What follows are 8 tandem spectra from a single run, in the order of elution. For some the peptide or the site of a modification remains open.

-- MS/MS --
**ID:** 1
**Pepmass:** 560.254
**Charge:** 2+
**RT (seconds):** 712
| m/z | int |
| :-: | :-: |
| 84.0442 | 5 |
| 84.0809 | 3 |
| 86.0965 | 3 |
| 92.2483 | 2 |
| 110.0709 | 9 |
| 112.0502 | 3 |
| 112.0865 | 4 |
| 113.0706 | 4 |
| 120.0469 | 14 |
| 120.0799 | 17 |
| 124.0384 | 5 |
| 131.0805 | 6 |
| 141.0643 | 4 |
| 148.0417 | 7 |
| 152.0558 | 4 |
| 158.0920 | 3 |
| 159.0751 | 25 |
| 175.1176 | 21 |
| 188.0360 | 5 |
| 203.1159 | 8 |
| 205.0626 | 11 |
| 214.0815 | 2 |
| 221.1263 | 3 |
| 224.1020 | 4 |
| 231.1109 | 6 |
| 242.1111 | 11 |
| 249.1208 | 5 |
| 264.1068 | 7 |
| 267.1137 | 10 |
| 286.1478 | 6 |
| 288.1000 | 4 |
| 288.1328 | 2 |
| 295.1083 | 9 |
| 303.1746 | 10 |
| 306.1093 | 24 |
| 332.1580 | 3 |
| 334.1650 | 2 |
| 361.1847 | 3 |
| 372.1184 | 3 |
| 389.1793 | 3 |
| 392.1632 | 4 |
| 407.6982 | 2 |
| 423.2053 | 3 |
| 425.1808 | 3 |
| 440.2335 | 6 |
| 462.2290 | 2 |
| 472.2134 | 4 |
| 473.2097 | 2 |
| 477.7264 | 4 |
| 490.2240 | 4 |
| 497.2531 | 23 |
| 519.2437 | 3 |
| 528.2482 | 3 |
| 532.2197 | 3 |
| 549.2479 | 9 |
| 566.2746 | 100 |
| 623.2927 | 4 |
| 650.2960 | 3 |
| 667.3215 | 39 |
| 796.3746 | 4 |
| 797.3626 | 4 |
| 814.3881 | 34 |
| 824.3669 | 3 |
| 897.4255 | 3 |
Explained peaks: none made
Possible sequences: unassigned

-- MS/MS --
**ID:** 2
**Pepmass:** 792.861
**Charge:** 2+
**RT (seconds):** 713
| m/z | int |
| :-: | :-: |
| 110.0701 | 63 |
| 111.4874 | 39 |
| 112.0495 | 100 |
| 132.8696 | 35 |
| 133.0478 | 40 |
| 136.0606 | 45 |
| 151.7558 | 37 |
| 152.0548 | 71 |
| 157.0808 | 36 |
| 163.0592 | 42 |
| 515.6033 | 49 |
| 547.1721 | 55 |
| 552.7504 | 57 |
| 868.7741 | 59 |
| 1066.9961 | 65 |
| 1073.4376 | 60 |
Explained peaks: none made
Possible sequences: not identified

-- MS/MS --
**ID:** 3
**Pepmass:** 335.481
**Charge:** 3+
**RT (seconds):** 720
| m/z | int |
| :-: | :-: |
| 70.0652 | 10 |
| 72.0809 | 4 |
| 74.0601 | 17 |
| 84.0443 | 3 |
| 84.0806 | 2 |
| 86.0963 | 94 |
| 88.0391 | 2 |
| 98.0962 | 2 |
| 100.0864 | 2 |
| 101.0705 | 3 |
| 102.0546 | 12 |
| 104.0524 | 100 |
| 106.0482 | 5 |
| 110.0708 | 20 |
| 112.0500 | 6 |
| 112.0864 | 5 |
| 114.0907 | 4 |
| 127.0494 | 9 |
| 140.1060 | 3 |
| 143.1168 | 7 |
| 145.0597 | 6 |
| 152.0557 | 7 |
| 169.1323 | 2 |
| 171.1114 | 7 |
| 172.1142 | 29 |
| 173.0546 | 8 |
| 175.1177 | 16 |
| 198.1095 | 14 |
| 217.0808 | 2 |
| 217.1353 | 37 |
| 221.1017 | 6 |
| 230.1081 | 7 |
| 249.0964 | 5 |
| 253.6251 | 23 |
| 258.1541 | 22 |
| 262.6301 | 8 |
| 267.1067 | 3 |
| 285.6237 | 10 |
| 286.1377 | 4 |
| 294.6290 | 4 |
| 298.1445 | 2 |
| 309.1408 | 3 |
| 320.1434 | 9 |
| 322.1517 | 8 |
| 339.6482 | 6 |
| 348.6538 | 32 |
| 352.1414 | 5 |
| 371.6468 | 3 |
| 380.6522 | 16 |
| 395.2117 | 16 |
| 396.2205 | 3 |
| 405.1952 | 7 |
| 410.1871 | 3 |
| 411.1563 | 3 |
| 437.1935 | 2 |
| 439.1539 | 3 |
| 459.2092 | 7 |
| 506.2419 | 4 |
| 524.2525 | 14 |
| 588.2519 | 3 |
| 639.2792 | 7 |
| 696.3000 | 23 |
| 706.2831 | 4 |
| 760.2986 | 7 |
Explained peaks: 175.1177 (y1 +R) | 322.1517 (y2 +M[Oxidation]) | 459.2092 (y3 +H) | 230.1081 (y3^2) | 588.2519 (y4 +E) | 294.6290 (y4^2) | 352.1414 (y5^2 +D) | 760.2986 (y6 +G) | 380.6522 (y6^2) | 437.1935 (y7^2 +L) | 258.1541 (y2-64) | 395.2117 (y3-64) | 198.1095 (y3-64^2) | 524.2525 (y4-64) | 262.6301 (y4-64^2) | 285.6237 (y4-18^2) | 639.2792 (y5-64) | 320.1434 (y5-64^2) | 696.3000 (y6-64) | 348.6538 (y6-64^2) | 371.6468 (y6-18^2) | 405.1952 (y7-64^2) | 217.1353 (a2) | 143.1168 (int LG-28) | 145.0597 (int GD-28) | 171.1114 (int LG) | 173.0546 (int GD) | 249.0964 (int EH-18) | 267.1067 (int EH) | 286.1377 (int LGD) | 439.1539 (int GDEH) | 84.0443 (imm. E-18) | 86.0963 (imm. L/I) | 88.0391 (imm. D) | 102.0546 (imm. E) | 104.0524 (imm. M) | 110.0708 (imm. H) | 112.0864 (imm. R-17)
Possible sequences: {"MLGDEHM[Oxidation]R": "99%"}
Chemical formula: C39H65N13O14S2 | Monoisotopic mass: 1003.4215 Da | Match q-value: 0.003 | Order not fixed by the main ion series: none

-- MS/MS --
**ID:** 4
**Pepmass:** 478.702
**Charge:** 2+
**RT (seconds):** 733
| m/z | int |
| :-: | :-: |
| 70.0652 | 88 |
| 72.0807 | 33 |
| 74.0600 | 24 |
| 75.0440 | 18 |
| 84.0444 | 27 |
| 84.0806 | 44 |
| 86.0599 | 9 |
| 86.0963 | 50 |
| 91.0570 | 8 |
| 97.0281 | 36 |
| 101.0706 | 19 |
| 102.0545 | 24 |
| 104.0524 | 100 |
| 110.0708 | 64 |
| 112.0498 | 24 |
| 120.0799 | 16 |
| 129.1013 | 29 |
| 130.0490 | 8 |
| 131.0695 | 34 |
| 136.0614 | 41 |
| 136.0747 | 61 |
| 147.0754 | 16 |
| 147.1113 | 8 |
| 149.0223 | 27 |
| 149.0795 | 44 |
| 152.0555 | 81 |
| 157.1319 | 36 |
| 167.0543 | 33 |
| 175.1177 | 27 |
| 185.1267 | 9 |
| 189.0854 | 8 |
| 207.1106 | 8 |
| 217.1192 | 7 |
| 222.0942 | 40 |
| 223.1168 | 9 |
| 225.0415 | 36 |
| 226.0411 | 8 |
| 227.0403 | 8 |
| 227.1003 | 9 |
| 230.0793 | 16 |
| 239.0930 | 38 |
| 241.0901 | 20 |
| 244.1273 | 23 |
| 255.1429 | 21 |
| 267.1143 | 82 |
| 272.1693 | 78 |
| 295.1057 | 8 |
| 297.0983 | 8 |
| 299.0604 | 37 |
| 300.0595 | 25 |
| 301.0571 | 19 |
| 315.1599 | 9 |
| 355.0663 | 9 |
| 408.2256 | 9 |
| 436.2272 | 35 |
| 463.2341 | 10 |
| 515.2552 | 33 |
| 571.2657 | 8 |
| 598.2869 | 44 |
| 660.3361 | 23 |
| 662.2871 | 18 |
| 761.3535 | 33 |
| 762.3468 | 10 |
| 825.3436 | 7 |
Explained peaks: 175.1177 (y1 +R) | 272.1693 (y2 +P) | 515.2552 (y4 +NE) | 662.2871 (y5 +M[Oxidation]) | 825.3436 (y6 +Y) | 295.1057 (b2 +MY) | 255.1429 (y2-17) | 598.2869 (y5-64) | 761.3535 (y6-64) | 267.1143 (a2) | 70.0652 (imm. P) | 84.0444 (imm. E-18) | 102.0545 (imm. E) | 104.0524 (imm. M) | 136.0747 (imm. Y)
Possible sequences: {"MYM[Oxidation]NEPR": "75%"}

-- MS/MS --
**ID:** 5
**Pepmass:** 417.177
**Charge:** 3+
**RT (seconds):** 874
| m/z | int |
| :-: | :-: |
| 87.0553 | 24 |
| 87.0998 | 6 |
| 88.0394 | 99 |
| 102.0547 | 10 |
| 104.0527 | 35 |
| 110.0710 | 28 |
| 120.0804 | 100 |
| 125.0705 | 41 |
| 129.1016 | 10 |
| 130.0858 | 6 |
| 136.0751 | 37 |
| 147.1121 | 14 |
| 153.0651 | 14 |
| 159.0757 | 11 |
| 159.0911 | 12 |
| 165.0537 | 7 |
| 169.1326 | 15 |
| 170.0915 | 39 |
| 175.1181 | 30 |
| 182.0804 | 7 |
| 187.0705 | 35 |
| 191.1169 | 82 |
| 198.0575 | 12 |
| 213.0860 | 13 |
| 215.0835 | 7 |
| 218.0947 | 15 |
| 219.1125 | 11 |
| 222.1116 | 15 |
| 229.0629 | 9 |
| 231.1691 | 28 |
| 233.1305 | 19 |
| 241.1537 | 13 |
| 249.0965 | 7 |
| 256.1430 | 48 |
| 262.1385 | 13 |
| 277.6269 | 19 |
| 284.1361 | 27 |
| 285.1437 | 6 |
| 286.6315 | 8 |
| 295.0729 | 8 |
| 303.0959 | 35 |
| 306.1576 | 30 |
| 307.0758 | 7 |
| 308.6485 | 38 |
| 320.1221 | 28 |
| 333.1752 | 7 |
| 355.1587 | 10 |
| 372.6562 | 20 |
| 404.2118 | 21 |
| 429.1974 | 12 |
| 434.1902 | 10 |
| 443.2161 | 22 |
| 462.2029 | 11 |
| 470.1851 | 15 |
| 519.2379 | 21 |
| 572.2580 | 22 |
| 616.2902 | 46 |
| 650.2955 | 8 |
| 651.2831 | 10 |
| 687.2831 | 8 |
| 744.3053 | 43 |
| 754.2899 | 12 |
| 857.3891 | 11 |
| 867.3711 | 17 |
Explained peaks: 175.1181 (y1 +R) | 306.1576 (y2 +M) | 443.2161 (y3 +H) | 222.1116 (y3^2) | 572.2580 (y4 +E) | 286.6315 (y4^2) | 687.2831 (y5 +D) | 744.3053 (y6 +G) | 372.6562 (y6^2) | 857.3891 (y7 +L) | 429.1974 (y7^2) | 277.6269 (y4-18^2) | 229.0629 (b2-17) | 87.0553 (a1) | 218.0947 (a2) | 88.0394 (imm. D) | 102.0547 (imm. E) | 104.0527 (imm. M) | 110.0710 (imm. H)
Possible sequences: {"NMM[Oxidation]LGDEHMR": "95%"}
Chemical formula: C48H80N16O17S3 | Monoisotopic mass: 1248.5049 Da | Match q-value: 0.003 | Order not fixed by the main ion series: N1-M3

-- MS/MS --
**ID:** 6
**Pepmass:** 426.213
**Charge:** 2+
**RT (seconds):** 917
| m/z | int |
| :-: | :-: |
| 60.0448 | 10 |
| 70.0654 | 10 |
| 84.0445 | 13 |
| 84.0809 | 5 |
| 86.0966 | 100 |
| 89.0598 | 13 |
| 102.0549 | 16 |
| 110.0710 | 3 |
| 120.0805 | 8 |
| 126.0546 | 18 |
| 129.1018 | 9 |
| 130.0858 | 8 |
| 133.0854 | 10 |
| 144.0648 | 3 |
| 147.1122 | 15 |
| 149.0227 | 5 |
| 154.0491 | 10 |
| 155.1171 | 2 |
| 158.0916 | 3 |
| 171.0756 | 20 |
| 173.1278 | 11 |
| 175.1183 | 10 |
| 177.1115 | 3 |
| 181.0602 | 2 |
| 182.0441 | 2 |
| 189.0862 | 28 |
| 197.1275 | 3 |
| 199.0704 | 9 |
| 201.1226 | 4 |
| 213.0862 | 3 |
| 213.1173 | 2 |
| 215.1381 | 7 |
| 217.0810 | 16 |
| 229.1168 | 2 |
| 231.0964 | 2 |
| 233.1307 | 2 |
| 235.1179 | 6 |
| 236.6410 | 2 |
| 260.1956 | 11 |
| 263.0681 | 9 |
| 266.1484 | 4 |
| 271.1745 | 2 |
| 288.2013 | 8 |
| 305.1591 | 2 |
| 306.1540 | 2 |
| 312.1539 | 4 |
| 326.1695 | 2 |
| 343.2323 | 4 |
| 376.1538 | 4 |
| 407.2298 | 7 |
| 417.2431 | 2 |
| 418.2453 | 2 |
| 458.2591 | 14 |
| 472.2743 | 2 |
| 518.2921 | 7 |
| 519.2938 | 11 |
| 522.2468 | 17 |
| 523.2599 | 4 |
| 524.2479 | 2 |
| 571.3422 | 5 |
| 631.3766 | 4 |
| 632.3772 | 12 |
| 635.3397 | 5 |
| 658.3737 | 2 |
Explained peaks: 147.1122 (y1 +K) | 260.1956 (y2 +I) | 407.2298 (y3 +M[Oxidation]) | 635.3397 (y5 +LD) | 217.0810 (b2 +ES) | 129.1018 (y1-18) | 130.0858 (y1-17) | 343.2323 (y3-64) | 458.2591 (y4-64) | 571.3422 (y5-64) | 658.3737 (y6-64) | 199.0704 (b2-18) | 312.1539 (b3-18) | 102.0549 (a1) | 189.0862 (a2) | 173.1278 (int SL-28) | 201.1226 (int SL) | 229.1168 (int LD) | 263.0681 (int DM[Oxidation]) | 376.1538 (int LDM[Oxidation]) | 60.0448 (imm. S) | 84.0445 (imm. E-18) | 84.0809 (imm. K-17) | 86.0966 (imm. L/I)
Possible sequences: {"ESLDM[Oxidation]IK": "95%"}
Chemical formula: C35H62N8O14S | Monoisotopic mass: 850.4106 Da | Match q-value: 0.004 | Order not fixed by the main ion series: E1-S2, L3-D4

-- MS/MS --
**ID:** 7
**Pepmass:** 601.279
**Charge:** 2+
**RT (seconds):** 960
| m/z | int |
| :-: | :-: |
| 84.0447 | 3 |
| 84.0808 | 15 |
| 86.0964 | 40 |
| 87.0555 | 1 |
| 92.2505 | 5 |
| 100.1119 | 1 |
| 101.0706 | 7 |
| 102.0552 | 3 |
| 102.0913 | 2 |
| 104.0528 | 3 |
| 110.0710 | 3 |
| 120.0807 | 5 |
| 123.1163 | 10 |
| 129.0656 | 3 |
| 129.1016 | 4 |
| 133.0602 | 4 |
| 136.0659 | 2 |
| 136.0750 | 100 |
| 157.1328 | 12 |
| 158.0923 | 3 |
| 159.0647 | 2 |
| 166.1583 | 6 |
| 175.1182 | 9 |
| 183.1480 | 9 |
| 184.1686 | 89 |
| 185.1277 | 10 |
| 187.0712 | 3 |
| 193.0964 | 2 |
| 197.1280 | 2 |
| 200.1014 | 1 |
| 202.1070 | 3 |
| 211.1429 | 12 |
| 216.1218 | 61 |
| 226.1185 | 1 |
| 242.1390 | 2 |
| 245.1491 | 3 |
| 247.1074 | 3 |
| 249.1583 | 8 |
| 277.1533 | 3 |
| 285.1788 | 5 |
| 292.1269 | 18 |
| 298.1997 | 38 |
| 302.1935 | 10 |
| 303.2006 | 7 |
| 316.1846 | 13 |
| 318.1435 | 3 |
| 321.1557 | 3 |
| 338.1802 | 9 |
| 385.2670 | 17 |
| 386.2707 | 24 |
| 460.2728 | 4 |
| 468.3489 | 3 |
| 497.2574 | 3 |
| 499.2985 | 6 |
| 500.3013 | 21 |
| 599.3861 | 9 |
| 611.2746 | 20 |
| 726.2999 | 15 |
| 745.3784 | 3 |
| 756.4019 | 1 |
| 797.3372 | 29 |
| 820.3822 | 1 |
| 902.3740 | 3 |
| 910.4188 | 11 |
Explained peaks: 175.1182 (y1 +R) | 338.1802 (y2 +Y) | 611.2746 (y5 +GSE) | 726.2999 (y6 +D) | 797.3372 (y7 +A) | 910.4188 (y8 +L) | 129.0656 (b2 +GA) | 292.1269 (b3 +Y) | 158.0923 (y1-17) | 321.1557 (y2-17) | 101.0706 (a2) | 84.0447 (imm. E-18) | 86.0964 (imm. L/I) | 102.0552 (imm. E) | 136.0750 (imm. Y)
Possible sequences: {"GAYLADGSEYR": "99%"}
Chemical formula: C52H76N14O19 | Monoisotopic mass: 1200.5411 Da | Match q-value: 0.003 | Order not fixed by the main ion series: G1-A2, G7-E9

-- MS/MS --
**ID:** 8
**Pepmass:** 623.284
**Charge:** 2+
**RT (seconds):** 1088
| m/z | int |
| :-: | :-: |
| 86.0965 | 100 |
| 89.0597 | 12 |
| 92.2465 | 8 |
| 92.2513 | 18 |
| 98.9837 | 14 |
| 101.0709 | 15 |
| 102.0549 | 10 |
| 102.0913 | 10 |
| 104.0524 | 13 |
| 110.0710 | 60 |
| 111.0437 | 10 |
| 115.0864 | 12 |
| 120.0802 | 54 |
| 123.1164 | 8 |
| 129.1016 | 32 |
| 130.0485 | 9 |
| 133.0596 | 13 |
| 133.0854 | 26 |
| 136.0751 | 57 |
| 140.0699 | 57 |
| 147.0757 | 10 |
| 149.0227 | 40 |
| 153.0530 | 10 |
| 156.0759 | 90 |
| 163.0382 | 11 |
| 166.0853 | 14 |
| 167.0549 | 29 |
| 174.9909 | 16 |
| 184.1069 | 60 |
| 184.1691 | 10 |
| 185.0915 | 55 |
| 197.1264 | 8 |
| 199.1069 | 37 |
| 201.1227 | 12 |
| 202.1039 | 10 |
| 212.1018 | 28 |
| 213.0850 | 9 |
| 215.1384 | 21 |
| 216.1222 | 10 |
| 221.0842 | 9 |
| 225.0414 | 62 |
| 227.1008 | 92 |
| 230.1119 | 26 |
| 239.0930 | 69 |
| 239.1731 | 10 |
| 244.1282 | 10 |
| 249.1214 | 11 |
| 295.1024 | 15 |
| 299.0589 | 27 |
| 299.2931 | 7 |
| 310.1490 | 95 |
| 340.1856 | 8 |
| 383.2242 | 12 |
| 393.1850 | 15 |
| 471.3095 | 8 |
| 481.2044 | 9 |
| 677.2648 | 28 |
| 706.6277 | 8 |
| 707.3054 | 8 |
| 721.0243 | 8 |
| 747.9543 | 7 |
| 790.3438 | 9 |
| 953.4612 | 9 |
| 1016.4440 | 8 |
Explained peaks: 156.0759 (y1 +H) | 310.1490 (y3 +PG) | 677.2648 (y6 +GYM[Oxidation]) | 790.3438 (y7 +I) | 1016.4440 (y9 +PE) | 230.1119 (b2 +QT) | 393.1850 (y4-64) | 212.1018 (b2-18) | 213.0850 (b2-17) | 101.0709 (a1) | 340.1856 (int PEI) | 481.2044 (int IGYM[Oxidation]) | 707.3054 (int PEIGYM[Oxidation]) | 86.0965 (imm. L/I) | 102.0549 (imm. E) | 104.0524 (imm. M) | 110.0710 (imm. H) | 136.0751 (imm. Y)
Possible sequences: {"QTPEIGYM[Oxidation]PGH": "99%"}
Chemical formula: C54H80N14O18S | Monoisotopic mass: 1244.5496 Da | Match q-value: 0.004 | Order not fixed by the main ion series: Q1-T2, P3-E4, G6-M8, P9-G10

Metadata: The digest was prepared with trypsin. Dissociation method: HCD.